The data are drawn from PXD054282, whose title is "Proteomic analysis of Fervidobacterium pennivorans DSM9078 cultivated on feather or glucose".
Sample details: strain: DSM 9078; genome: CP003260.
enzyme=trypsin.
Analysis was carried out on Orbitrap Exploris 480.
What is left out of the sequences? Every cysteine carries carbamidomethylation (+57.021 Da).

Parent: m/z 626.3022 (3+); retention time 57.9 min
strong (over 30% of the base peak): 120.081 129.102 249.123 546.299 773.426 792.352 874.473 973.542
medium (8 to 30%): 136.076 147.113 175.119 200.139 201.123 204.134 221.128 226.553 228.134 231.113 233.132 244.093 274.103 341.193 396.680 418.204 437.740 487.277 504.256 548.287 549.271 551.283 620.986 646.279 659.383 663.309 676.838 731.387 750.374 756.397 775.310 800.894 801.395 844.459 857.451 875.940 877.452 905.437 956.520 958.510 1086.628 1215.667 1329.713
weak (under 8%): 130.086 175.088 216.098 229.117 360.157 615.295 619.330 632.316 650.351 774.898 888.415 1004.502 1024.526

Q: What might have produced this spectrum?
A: EFTFDAAHNLVQYHGK, firm

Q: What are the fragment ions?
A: 120.08 -> imm(F), 129.10 -> y1-H2O, 130.09 -> y1-NH3, 136.08 -> imm(Y), 147.11 -> y1, 204.13 -> y2, 249.12 -> a2, 341.19 -> y3, 360.16 -> b3-H2O, 504.26 -> y4, 548.29 -> y9++, 619.33 -> y11++, 632.32 -> y5, 676.84 -> y12++, 731.39 -> y6, 750.37 -> y13++, 800.89 -> y14++, 801.40 -> y14++ M+1, 844.46 -> y7, 958.51 -> y8
Probable co-eluting peptide: KSDAFNEIVTNLKNER, 3+, precursor 626.66. Ions: 175.12 -> y1, 418.20 -> y3, 546.30 -> y4, 659.38 -> y5, 663.31 -> b6, 773.43 -> y6, 792.35 -> b7, 874.47 -> y7, 905.44 -> b8, 973.54 -> y8, 1004.50 -> b9, 1086.63 -> y9, 1215.67 -> y10, 1329.71 -> y11